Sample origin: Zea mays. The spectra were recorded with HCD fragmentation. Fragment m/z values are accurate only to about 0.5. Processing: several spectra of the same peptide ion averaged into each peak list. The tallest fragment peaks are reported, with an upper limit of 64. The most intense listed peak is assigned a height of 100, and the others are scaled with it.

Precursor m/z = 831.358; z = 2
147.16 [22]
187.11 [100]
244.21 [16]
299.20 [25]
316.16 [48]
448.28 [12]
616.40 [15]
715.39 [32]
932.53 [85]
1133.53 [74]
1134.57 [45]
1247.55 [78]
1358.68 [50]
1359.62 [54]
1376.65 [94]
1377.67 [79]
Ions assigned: 147.16 (y1), 932.53 (y8), 1133.53 (y10), 1247.55 (y11), 1376.65 (y12), 616.40 (b5), 1359.62 (y12-NH3), 1134.57 (y10 isotope), 1377.67 (y12 isotope)
Top candidate: VWENSNFADYDSSK (prob. 90%)
Chemical formula: C73H100N18O27
Monoisotopic mass: 1660.7005 Da
Explained intensity: 66%
Residues whose order the peaks leave open: V1-W2, F7-S13